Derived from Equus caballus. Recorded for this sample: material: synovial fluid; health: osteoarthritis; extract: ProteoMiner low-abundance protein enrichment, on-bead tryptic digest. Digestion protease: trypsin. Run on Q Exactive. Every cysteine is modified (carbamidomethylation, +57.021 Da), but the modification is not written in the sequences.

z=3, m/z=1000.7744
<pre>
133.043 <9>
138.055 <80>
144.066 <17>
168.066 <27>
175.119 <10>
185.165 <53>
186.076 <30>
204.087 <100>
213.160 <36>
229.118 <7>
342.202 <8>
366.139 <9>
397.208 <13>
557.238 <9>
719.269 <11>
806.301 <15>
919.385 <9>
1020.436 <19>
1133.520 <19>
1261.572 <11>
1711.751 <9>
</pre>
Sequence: LVESSGCPALDCPESHQITLSHSCCR
Assignment confidence: probable
Calculated mass: 2999.2994 Da
Mass error: +0.7 ppm
Bonds covered: 10 of 25
Protein's organism: Equus caballus
Assignments: {"imm C(cam)": 133.043, "y(1)+": 175.119, "a(2)+": 185.165, "b(2)+": 213.160, "b(3)+": 342.202, "int(PALD)": 397.208, "int(PALDC)": 557.238, "y(5)+": 719.269, "y(6)+": 806.301, "y(7)+": 919.385, "y(8)+": 1020.436, "y(9)+": 1133.520, "y(10)+": 1261.572, "y(14)+": 1711.751}